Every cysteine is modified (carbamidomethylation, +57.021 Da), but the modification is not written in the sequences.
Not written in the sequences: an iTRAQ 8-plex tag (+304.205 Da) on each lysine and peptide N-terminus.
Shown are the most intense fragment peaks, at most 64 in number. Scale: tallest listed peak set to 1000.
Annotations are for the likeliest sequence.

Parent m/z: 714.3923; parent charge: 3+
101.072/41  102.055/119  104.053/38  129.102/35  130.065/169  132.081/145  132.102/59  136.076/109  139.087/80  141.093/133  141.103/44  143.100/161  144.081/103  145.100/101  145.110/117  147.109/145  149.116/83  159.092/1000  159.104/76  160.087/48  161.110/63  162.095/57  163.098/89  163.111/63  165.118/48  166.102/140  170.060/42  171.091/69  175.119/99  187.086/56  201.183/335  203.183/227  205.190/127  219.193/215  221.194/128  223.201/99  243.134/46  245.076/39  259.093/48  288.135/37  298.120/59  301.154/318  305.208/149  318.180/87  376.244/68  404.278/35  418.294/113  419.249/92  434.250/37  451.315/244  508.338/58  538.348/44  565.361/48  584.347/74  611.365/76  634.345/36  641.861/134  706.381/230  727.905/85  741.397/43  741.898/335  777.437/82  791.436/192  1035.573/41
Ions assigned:
m/z 132.102: y_1
m/z 318.180: y_2
m/z 419.249: b_1
m/z 634.345: b_3
m/z 584.347: b_5++
m/z 641.861: b_6++
m/z 706.381: b_7++
m/z 741.898: b_8++
m/z 791.436: b_9++
m/z 102.055: E immonium
m/z 159.092: W immonium
Assignment: NTNTKDEAVLEWL
Estimated confidence: firm
PTMs: only the fixed ones; Calculated mass: 2140.1626 Da; Backbone bonds with an ion: 9 of 12; Taxon: Microcystis aeruginosa; Precursor neutral mass: 2140.155 Da; Peptide ends: one end was not made by the enzyme

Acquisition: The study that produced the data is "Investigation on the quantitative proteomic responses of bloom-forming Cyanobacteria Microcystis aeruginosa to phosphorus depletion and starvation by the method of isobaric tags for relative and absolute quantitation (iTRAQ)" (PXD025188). This one is from Microcystis aeruginosa. Recorded for this sample: strain: FACHB-905; material: cells; medium: BG-11 with varied phosphorus; time: 7 days; mixed conditions: phosphorus 5.4 mg/L (2 replicates), 0.054 mg/L (3 replicates), 0 mg/L (3 replicates); fraction: SCX fraction 6. The proteins underwent trypsin digestion. Data were collected with HCD fragmentation on Q Exactive HF.